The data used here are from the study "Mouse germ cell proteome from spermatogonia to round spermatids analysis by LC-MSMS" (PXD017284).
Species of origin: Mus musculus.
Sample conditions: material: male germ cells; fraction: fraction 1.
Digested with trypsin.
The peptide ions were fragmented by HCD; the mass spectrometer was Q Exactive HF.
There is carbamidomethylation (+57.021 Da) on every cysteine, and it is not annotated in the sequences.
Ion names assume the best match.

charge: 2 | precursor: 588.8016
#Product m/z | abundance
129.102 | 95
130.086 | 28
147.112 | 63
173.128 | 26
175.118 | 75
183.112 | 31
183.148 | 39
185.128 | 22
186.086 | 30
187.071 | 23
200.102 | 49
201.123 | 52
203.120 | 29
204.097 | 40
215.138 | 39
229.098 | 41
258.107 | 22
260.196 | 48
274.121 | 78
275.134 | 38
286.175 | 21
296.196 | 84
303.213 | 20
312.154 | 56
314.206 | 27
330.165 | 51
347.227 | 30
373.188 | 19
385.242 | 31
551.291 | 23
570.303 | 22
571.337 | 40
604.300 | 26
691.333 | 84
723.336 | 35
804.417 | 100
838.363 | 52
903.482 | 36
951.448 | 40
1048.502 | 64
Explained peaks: 129.102 [y1-H2O+]; 130.086 [y1-NH3+]; 147.112 [y1+]; 274.121 [b3+]; 303.213 [y2+]; 373.188 [b4+]; 604.300 [y5+]; 691.333 [y6+]; 804.417 [y7+]; 903.482 [y8+]
Top candidate: AAMVLSGEDRK
Certainty: 99%
PTMs: none
Molecular formula: C48H85N15O17S
Calculated monoisotopic mass: 1175.5969 Da
Mass error: -7.0 ppm
Explained intensity: 32%
Bond coverage: 6 of 10
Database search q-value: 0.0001
Species: Mus musculus
Neutral mass: 1175.589 Da